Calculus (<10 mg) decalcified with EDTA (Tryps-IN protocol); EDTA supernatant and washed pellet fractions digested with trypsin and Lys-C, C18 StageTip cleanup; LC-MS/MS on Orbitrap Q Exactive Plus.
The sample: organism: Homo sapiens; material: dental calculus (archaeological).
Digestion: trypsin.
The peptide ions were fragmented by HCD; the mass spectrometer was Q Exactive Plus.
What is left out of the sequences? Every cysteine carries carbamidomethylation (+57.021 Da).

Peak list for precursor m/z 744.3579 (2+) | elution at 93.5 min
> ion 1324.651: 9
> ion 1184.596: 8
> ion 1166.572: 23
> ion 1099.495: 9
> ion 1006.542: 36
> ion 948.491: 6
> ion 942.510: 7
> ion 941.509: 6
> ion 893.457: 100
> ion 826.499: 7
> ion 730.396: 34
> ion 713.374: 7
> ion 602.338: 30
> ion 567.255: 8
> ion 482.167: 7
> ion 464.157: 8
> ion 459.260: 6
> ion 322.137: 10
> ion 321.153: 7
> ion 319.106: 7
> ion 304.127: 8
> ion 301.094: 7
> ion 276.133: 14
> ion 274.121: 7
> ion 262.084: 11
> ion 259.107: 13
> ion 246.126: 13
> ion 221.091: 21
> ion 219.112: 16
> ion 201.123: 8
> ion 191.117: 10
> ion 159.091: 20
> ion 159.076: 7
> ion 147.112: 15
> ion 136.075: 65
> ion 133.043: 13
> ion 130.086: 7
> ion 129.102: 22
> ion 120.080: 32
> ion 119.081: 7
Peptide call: YGTCIYQGRLWA
ID confidence: 0.99
Modified residues: only the fixed ones; Chemical formula: C68H98N18O18S; Calculated monoisotopic mass: 1486.7027 Da; Precursor error: -1.0 ppm; Bonds covered: 9 of 11
Assignments: 133.043 (imm. C(cam)), 136.075 (imm. Y), 159.076 (int. GT), 159.091 (imm. W), 221.091 (b2), 246.126 (int. CI-CO), 262.084 (int. TC), 274.121 (int. CI), 276.133 (y2), 301.094 (int. GTC-H2O), 304.127 (b3-H2O), 319.106 (int. GTC), 322.137 (b3), 464.157 (b4-H2O), 482.167 (b4), 602.338 (y5), 713.374 (y6-NH3), 730.396 (y6), 893.457 (y7), 1006.542 (y8), 1099.495 (b9), 1166.572 (y9), 1324.651 (y11)